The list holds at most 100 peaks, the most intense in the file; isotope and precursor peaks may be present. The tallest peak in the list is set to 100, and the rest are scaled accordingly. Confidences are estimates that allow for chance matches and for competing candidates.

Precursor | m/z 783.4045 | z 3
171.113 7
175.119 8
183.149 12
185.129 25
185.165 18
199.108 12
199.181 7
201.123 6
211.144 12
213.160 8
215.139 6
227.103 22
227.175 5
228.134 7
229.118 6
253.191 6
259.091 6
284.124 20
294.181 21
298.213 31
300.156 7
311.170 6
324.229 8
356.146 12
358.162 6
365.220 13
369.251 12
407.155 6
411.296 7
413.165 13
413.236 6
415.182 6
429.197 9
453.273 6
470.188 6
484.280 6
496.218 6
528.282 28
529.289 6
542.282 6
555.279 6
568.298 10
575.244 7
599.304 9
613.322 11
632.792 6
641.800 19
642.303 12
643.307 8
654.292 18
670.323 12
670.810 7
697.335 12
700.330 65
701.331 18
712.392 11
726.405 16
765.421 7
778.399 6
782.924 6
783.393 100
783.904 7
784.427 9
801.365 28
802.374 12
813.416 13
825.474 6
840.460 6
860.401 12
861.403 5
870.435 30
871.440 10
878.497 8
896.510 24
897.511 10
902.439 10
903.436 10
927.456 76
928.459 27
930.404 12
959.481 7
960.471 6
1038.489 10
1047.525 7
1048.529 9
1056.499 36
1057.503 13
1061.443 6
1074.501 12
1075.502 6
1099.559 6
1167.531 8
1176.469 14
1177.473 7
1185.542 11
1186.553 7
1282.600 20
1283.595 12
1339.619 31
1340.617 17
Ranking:
- LAILADELGIGPEEGGIGDYAFK [99%]
Modifications: none; Molecular formula: C107H166N24O35; Calculated mass: 2347.1947 Da; Cleavages seen: 16 of 22; Measured neutral mass: 2347.192 Da; Order taken from the database: L1-A2, A5-E7, L8-G9, G18-D19, F22-K23
Identified fragments: 927.46: y9, 700.33: y6, 1056.50: y10, 298.21: b3, 1339.62: y13, 870.44: y8, 528.28: y4, 928.46: y9 iso1, 185.13: b2, 896.51: b9, 227.10: internal PE, 294.18: y2, 1282.60: y12, 284.12: internal GPE, 641.80: y12++, 701.33: y6 iso1, 1340.62: y13 iso1, 726.41: b7, 413.17: internal GPEE, 1057.50: y10 iso1, 365.22: y3, 813.42: y7, 356.15: internal PEE, 369.25: internal AILA, 1283.60: y12 iso1, 199.11: internal PE-CO, 642.30: y12++ iso1, 1185.54: y11, 871.44: y8 iso1, 897.51: b9 iso1, 1038.49: y10-H2O, 429.20: internal LADE, 1167.53: y11-H2O, 878.50: b9-H2O, 300.16: internal LAD, 1186.55: y11 iso1, 171.11: internal LG, 228.13: internal GIG, 199.18: internal IL-CO, 411.30: b4, 415.18: internal DELG, 632.79: y12-H2O++, 358.16: internal DEL, 529.29: y4 iso1, 259.09: internal EE, 407.16: internal GDYA, 413.24: internal ILAD, 470.19: internal PEEGG, 227.18: internal IL

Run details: The sample was obtained from Maribacter sp. MAR_2009_72. Conditions of this sample: strain: MAR_2009_72 (DSM 29384); material: cells; medium: HaHa_100V with 0.3 g/L casamino acids; treatment: galactose; dose: 2 g/L; time: harvest at OD600 0.25. The proteins had been digested by trypsin. The spectra come from Q Exactive HF, and fragmentation was by HCD.